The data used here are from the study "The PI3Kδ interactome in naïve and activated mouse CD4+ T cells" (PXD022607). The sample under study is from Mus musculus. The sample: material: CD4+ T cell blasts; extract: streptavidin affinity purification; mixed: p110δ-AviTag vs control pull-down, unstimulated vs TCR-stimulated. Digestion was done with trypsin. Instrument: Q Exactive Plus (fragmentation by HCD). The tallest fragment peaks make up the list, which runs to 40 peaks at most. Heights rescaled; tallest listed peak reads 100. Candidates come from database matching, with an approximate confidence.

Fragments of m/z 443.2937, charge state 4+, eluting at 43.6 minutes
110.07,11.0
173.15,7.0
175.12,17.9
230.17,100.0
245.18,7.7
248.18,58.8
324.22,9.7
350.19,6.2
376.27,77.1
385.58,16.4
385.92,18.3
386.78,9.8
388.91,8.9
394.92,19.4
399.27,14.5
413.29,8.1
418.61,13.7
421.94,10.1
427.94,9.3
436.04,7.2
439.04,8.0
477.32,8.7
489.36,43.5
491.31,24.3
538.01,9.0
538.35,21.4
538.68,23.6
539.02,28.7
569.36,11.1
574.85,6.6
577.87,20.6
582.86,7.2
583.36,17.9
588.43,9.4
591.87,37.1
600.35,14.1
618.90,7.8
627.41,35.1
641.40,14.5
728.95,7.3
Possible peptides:
1. [+229.1629]-K[+229.1629]ARPSPSVIK[+229.1629], 0.90
Mods: a TMT 6/10/11-plex tag on the N-terminus, a TMT 6/10/11-plex tag on K1 and a TMT 6/10/11-plex tag on K10
Share of listed intensity explained: 50%
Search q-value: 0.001
Species: Mus musculus
Order taken from the database: K1-S7
Peak assignments: y1 at 376.27; y2 at 489.36; y2^2+ at 245.18; y3 at 588.43; b7^2+ at 591.87; b7^3+ at 394.92; b8^2+ at 641.40; b8^3+ at 427.94; b3-NH3^2+ at 399.27; b5-NH3^2+ at 491.31; b7-H2O^2+ at 582.86; b7-NH3^2+ at 583.36; precursor-NH3^4+ at 439.04; cleaved tag at 230.17